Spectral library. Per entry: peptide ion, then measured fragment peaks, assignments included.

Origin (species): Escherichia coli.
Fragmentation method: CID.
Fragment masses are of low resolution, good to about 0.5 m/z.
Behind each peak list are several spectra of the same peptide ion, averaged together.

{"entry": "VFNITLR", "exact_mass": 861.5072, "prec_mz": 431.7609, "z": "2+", "ms2": [[175.20, 1], [219.10, 24, "a2"], [220.20, 2], [247.20, 17, "b2"], [262.20, 1], [288.30, 3, "y2"], [318.20, 1], [342.60, 1], [344.10, 1], [349.70, 2], [358.80, 4], [361.20, 10, "b3"], [362.40, 1, "b3 iso1"], [367.40, 1], [377.40, 1], [382.60, 3], [387.30, 2], [389.30, 20, "y3"], [390.20, 2, "y3 iso1"], [396.30, 1], [400.10, 1], [402.60, 1], [403.20, 3], [404.10, 2], [405.50, 1], [446.30, 6, "a4"], [459.30, 1], [474.20, 8, "b4"], [475.20, 2, "b4 iso1"], [490.30, 1], [502.30, 15, "y4"], [503.30, 3, "y4 iso1"], [509.70, 2], [518.00, 1], [525.70, 1], [532.50, 1], [537.60, 1], [546.00, 1], [557.40, 2], [558.10, 2], [575.20, 2, "b5"], [578.30, 3], [598.40, 2], [599.30, 4, "y5-NH3"], [616.40, 100, "y5"], [617.40, 22, "y5 iso1"], [763.40, 7, "y6"], [764.60, 2, "y6 iso1"], [774.50, 2]]}
Estimated probability: 0.99

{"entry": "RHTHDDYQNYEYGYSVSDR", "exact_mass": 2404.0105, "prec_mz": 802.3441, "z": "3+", "ms2": [[294.30, 6], [377.30, 6], [382.00, 8], [389.20, 4], [449.20, 5], [463.30, 5], [471.90, 4], [476.30, 6, "y4"], [513.20, 5], [518.30, 5], [519.30, 4], [527.30, 15, "b8++"], [532.30, 5, "b4"], [563.30, 31, "y5"], [564.30, 9, "y5 iso1"], [566.90, 4], [570.30, 5], [575.50, 12], [576.40, 9], [584.40, 55, "b9++"], [585.30, 10], [634.50, 4], [643.40, 11], [644.40, 6], [647.40, 11, "b5"], [648.40, 7], [649.20, 4], [652.00, 22], [652.90, 6], [657.10, 12], [658.40, 6], [666.00, 54, "b10++"], [666.60, 15], [699.40, 5], [708.40, 9, "y6-H2O"], [712.90, 6], [713.40, 7], [716.50, 11], [721.70, 36], [722.50, 20], [726.40, 24, "y6"], [727.50, 9, "y6 iso1"], [730.50, 100, "b11++"], [731.40, 22], [732.40, 5], [745.20, 4], [762.30, 19, "b6"], [763.50, 9], [764.40, 5], [765.40, 8, "y7-H2O"], [766.50, 7], [767.20, 6], [772.60, 6], [776.50, 4], [812.00, 13, "b12++"], [813.00, 6], [822.80, 4], [826.40, 4], [832.40, 10], [840.60, 31, "b13++"], [841.50, 13], [907.10, 8], [908.20, 13], [909.00, 5], [912.70, 6], [914.50, 4], [922.10, 22, "b14++"], [922.90, 7], [925.40, 14, "b7"], [926.50, 7, "b7 iso1"], [946.40, 78, "y8"], [947.50, 47, "y8 iso1"], [948.50, 13], [956.50, 11, "b15-H2O++"], [957.70, 8], [965.40, 7, "b15++"], [966.50, 5], [997.40, 6], [1006.00, 17, "y16++ or b16-H2O++"], [1007.10, 7], [1015.60, 5], [1053.50, 13, "b8"], [1054.50, 7, "b8 iso1"], [1056.50, 9, "y17++"], [1057.50, 8], [1058.50, 8, "b17++"], [1075.40, 43, "y9"], [1076.50, 26, "y9 iso1"], [1077.50, 7], [1098.50, 4], [1116.70, 6], [1166.60, 4], [1167.40, 7, "b9"], [1168.50, 6, "b9 iso1"], [1238.50, 16, "y10"], [1239.50, 9, "y10 iso1"], [1240.40, 5], [1352.40, 9], [1353.50, 7], [1354.50, 4]]}
Estimated probability: 0.99

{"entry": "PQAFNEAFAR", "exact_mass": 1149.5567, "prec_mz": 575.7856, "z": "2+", "ms2": [[175.30, 2], [198.10, 2, "a2"], [226.10, 20, "b2"], [227.10, 2], [246.20, 4, "y2"], [279.10, 1], [297.10, 12, "b3"], [298.10, 2], [367.20, 1], [393.20, 10, "y3"], [394.30, 2, "y3 iso1"], [416.20, 3, "a4"], [444.10, 5, "b4"], [445.10, 2, "b4 iso1"], [464.20, 18, "y4"], [465.20, 4, "y4 iso1"], [491.40, 1], [494.20, 2], [496.20, 2], [513.20, 2], [518.40, 20, "y9-H2O++"], [519.30, 4], [523.10, 2], [527.20, 3, "y9++"], [528.00, 2], [532.40, 7], [533.40, 2], [537.20, 2], [540.30, 2], [541.10, 6, "b5-NH3"], [542.30, 1], [543.70, 1], [544.20, 2], [545.30, 1], [549.10, 4], [549.90, 1], [552.90, 1], [553.70, 1], [554.40, 2], [555.20, 2], [555.90, 1], [558.40, 55, "b5"], [559.40, 13, "b5 iso1"], [562.20, 1], [566.50, 23, "prec-H2O++"], [567.40, 42], [568.30, 4], [593.30, 6, "y5"], [594.10, 2], [595.30, 2], [652.20, 1], [653.10, 1], [669.20, 3, "b6-H2O"], [670.30, 3, "b6-NH3"], [671.10, 1], [687.30, 4, "b6"], [688.30, 1, "b6 iso1"], [690.10, 1], [707.30, 21, "y6"], [708.30, 8, "y6 iso1"], [709.30, 2], [740.40, 1], [741.30, 2, "b7-NH3"], [743.20, 1], [758.30, 2], [759.20, 1], [854.30, 33, "y7"], [855.30, 14, "y7 iso1"], [856.30, 3], [888.30, 1], [905.20, 1], [925.30, 100, "y8"], [926.40, 43, "y8 iso1"], [927.30, 10], [976.30, 1], [1036.40, 3, "y9-NH3"], [1037.40, 1, "y9-NH3 iso1"], [1053.40, 5, "y9"], [1054.40, 3, "y9 iso1"], [1055.50, 1], [1064.40, 1]]}
Estimated probability: 0.99

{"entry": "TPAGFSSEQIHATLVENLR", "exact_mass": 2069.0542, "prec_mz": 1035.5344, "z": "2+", "ms2": [[402.30, 7, "y3"], [516.30, 5], [525.30, 4], [526.30, 3], [531.50, 17, "y4"], [532.40, 4, "y4 iso1"], [630.40, 16, "y5 or b7-H2O"], [631.50, 8], [731.60, 3], [733.30, 3], [743.50, 21, "y6"], [744.60, 4, "y6 iso1"], [790.20, 6], [799.10, 11, "y14++"], [827.50, 3, "y7-NH3"], [844.60, 37, "y7"], [845.50, 16, "y7 iso1"], [846.50, 11], [853.20, 4], [861.50, 8], [863.60, 4], [869.20, 4], [873.30, 4], [886.90, 4], [887.40, 5, "b9-H2O"], [892.60, 11], [901.30, 74, "y16++"], [901.90, 25], [902.40, 4], [905.40, 7, "b9"], [915.50, 48, "y8"], [916.70, 17], [917.40, 5], [927.70, 9, "y17-H2O++"], [928.70, 4], [936.70, 38, "y17++"], [937.30, 25], [976.90, 4], [982.50, 7], [983.30, 14], [985.60, 11], [990.60, 5, "a10"], [991.80, 5], [1000.50, 19, "b10-H2O"], [1001.50, 6], [1005.00, 36], [1006.10, 7], [1009.20, 5], [1013.80, 100], [1014.60, 36], [1016.50, 5], [1017.80, 29], [1018.70, 38, "b10"], [1019.50, 9], [1052.70, 22, "y9"], [1053.60, 8, "y9 iso1"], [1137.80, 7], [1155.70, 20, "b11"], [1156.50, 15, "b11 iso1"], [1157.70, 6], [1165.70, 22, "y10"], [1166.60, 17, "y10 iso1"], [1167.80, 5], [1198.40, 4], [1209.50, 4, "b12-NH3"], [1226.40, 21, "b12"], [1227.60, 20, "b12 iso1"], [1276.30, 4], [1277.90, 5], [1283.60, 4], [1293.70, 21, "y11"], [1294.80, 16, "y11 iso1"], [1296.10, 5], [1324.60, 4], [1327.80, 8, "b13"], [1328.80, 4, "b13 iso1"], [1400.00, 4], [1422.70, 17, "y12 or b14-H2O"], [1423.90, 11], [1424.90, 6], [1440.50, 7], [1442.00, 10], [1510.00, 12, "y13"], [1510.80, 6, "y13 iso1"], [1511.80, 4], [1523.00, 4], [1540.10, 12], [1541.00, 10], [1541.80, 4], [1579.80, 5, "y14-NH3"], [1596.80, 11, "y14"], [1597.90, 10, "y14 iso1"], [1598.90, 5], [1668.40, 4], [1669.00, 4, "b16"], [1669.80, 7], [1671.00, 4], [1801.10, 4, "y16"], [1802.90, 6], [1896.30, 5]]}
Estimated probability: 0.99

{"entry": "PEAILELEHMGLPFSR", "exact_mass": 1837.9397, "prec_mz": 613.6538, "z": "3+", "ms2": [[199.10, 4, "a2"], [227.10, 9, "b2"], [253.80, 1], [298.10, 8, "b3"], [299.10, 2], [383.20, 4, "a4"], [409.20, 2], [411.20, 5, "b4"], [472.90, 13, "y8++"], [473.90, 2], [495.20, 1], [496.30, 2], [499.30, 3], [503.00, 2], [506.20, 28, "y4"], [507.30, 9, "y4 iso1"], [508.20, 3], [516.90, 21, "b9++"], [517.80, 3], [519.90, 1], [524.20, 3, "b5"], [528.30, 2], [537.40, 3, "y9++"], [538.20, 2], [540.10, 1], [544.30, 1], [554.30, 2], [555.30, 2], [567.00, 1], [568.20, 2], [569.00, 1], [573.70, 1], [575.90, 1], [577.10, 2], [578.40, 2], [582.40, 4, "b10++"], [583.50, 1], [585.30, 2], [587.20, 3], [591.10, 2], [594.00, 11, "y10++"], [594.40, 7], [595.20, 4], [596.30, 5], [597.20, 3], [598.20, 2], [599.90, 2], [601.90, 5], [603.20, 3], [603.80, 4], [649.40, 6], [650.50, 2], [653.40, 6, "b6"], [654.40, 2, "b6 iso1"], [658.50, 11, "y11++ or b12-H2O++"], [659.50, 3], [667.30, 4, "b12++"], [668.30, 3], [676.30, 23, "y6"], [677.30, 9, "y6 iso1"], [678.30, 2], [706.00, 2], [715.00, 37, "y12++"], [715.90, 13], [717.20, 4], [725.10, 1], [726.10, 2], [742.00, 5], [753.30, 1], [754.50, 2], [755.20, 2], [766.30, 1], [771.60, 21, "y13++"], [772.60, 6], [777.00, 2], [779.70, 1], [789.10, 4], [790.40, 2, "y7-NH3"], [798.30, 3], [804.30, 3], [807.10, 100, "y14++"], [808.10, 29], [809.40, 3], [810.40, 2], [862.60, 3], [863.40, 2], [871.60, 20, "y15++"], [872.50, 7], [876.80, 2], [877.50, 1], [895.30, 3], [896.30, 2], [923.30, 2], [937.40, 2], [944.30, 4], [945.50, 2], [1032.20, 2], [1107.40, 3], [1108.40, 2], [1220.40, 1]]}
Estimated probability: 0.99

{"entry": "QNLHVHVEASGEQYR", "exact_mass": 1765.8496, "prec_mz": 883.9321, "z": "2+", "ms2": [[338.30, 5], [413.30, 1], [431.30, 2], [447.30, 6], [448.20, 15, "y3-H2O"], [449.30, 2, "y3-H2O iso1"], [466.30, 6, "y3"], [467.40, 3], [475.20, 5, "b4-H2O"], [476.20, 30, "b4-NH3"], [546.20, 2], [547.30, 11], [548.30, 2], [557.30, 1], [564.20, 2], [574.50, 12], [575.30, 27, "b5-NH3"], [576.30, 8, "b5-NH3 iso1"], [577.20, 1], [592.30, 4, "b5"], [593.30, 1, "b5 iso1"], [595.40, 2], [652.20, 9, "y5"], [653.30, 3, "y5 iso1"], [684.40, 7], [697.60, 2], [706.60, 17, "y12++ or b13-H2O++"], [707.20, 8], [711.40, 7, "b6-H2O"], [712.40, 25, "b6-NH3"], [713.40, 7, "b6-NH3 iso1"], [714.40, 2], [729.40, 3, "b6"], [730.40, 1, "b6 iso1"], [739.30, 14, "y6"], [740.30, 5, "y6 iso1"], [763.20, 10, "y13++"], [763.90, 3], [782.10, 1], [783.40, 6], [784.50, 2], [789.60, 2], [799.40, 2], [802.80, 2], [810.40, 36, "y7"], [811.50, 38], [812.50, 10], [813.50, 4], [820.50, 2], [825.30, 4], [828.50, 5, "b7"], [832.50, 3], [839.70, 1], [844.90, 6], [845.70, 4], [848.50, 4], [849.40, 3], [853.00, 2], [854.10, 4], [858.30, 5], [921.40, 7, "y8-H2O"], [922.50, 4, "y8-H2O iso1"], [939.40, 55, "y8"], [940.40, 39, "y8 iso1"], [941.40, 11], [942.80, 3], [958.70, 2], [983.70, 1], [1001.10, 2], [1010.50, 2, "b9-H2O"], [1011.40, 7, "b9-NH3"], [1012.50, 3, "b9-NH3 iso1"], [1038.40, 40, "y9"], [1039.50, 20, "y9 iso1"], [1040.50, 4], [1081.60, 1], [1097.40, 2], [1157.40, 3, "y10-H2O"], [1158.40, 3], [1159.40, 2], [1175.40, 100, "y10"], [1176.40, 77, "y10 iso1"], [1177.40, 19], [1274.40, 22, "y11"], [1275.50, 14, "y11 iso1"], [1276.50, 5], [1283.50, 1], [1284.70, 8, "b12-NH3"], [1285.40, 5], [1286.50, 1], [1411.50, 6], [1412.60, 6], [1413.60, 3], [1525.80, 2], [1575.60, 5, "b14-NH3"], [1576.80, 4], [1592.90, 1]]}
Estimated probability: 0.99